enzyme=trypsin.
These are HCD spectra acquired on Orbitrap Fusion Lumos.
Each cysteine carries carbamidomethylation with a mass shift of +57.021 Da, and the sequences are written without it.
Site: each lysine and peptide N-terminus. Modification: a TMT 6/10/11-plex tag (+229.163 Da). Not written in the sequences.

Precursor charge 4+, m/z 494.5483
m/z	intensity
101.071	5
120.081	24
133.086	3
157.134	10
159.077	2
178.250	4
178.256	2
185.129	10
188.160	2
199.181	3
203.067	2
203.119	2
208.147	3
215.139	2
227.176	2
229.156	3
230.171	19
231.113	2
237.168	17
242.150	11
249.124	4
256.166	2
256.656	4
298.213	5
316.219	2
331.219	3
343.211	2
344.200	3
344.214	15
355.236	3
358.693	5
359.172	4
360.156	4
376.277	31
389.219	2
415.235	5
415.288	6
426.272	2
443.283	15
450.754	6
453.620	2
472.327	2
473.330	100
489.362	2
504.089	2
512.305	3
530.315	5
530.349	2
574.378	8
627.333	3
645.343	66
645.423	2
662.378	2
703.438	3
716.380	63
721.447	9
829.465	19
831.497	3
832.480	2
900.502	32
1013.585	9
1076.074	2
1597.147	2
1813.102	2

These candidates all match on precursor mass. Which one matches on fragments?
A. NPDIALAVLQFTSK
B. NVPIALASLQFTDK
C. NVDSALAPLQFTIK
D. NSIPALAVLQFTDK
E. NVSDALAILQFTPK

It's E: NVSDALAILQFTPK. How many b and y ions match? 2 for A, 3 for B, 8 for C, 2 for D and 13 for E.

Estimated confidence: 0.99
Fragment matches: Q immonium (101.071), F immonium (120.081), AL-CO internal (157.134), AL internal (185.129), IL-CO internal (199.181), SD internal (203.067), IL internal (227.176), cleaved tag (230.171), FT-H2O internal (231.113), y2++ (237.168), LQ internal (242.150), FT internal (249.124), ALA internal (256.166), LAI internal (298.213), a1 (316.219), b1 (344.214), ILQ internal (355.236), y1 (376.277), LQF internal (389.219), a2 (415.288), AILQ internal (426.272), b2 (443.283), y2 (473.330), b3-H2O (512.305), b3 (530.315), y3 (574.378), b4-H2O (627.333), b4 (645.343), y4-H2O (703.438), b5 (716.380), y4 (721.447), b6 (829.465), y5-H2O (831.497), y5-NH3 (832.480), b7 (900.502), b8 (1013.585)